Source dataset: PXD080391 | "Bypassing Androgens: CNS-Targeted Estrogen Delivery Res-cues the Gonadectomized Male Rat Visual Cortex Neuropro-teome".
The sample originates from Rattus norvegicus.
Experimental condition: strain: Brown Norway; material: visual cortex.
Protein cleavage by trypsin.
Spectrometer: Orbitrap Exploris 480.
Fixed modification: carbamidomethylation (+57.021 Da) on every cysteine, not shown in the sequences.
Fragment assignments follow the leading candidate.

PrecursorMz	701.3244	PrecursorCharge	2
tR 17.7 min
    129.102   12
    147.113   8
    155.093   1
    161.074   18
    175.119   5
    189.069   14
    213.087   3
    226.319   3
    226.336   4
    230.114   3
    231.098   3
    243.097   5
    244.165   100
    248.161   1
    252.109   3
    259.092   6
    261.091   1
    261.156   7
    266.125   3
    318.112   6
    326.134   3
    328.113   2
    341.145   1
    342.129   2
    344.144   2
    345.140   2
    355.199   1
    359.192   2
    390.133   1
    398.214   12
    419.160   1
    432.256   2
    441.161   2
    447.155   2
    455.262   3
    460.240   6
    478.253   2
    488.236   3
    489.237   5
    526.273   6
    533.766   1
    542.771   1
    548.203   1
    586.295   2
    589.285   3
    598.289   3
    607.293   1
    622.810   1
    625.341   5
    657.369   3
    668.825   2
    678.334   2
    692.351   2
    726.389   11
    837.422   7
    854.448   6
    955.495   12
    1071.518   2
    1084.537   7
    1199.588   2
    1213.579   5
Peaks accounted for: 147.113 (y1), 261.156 (y2), 398.214 (y3), 526.273 (y4), 625.341 (y5), 726.389 (y6), 854.448 (y7), 955.495 (y8), 478.253 (y8²⁺), 1084.537 (y9), 542.771 (y9²⁺), 1213.579 (y10), 607.293 (y10²⁺), 189.069 (b2), 318.112 (b3), 447.155 (b4), 548.203 (b5), 129.102 (y1-H2O), 837.422 (y7-NH3), 533.766 (y9-H2O²⁺), 598.289 (y10-H2O²⁺), 161.074 (a2), 419.160 (a4), 390.133 (internal MEE)
Hits:
#1 GMEETQTVQHNK, probability 0.99
Chemical formula: C56H92N18O22S | Calculated monoisotopic mass: 1400.6354 Da | Error: -0.8 ppm | Matched intensity: 43% | Bond coverage: 10 of 11 | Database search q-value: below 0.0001 | From protein: VPS37B subunit of ESCRT-I (Vps37b, D3ZU64) | Residues: 34-45 | Taxon: Rattus norvegicus | Precursor neutral mass: 1400.634 Da | Stretches of unproven order: G1-M2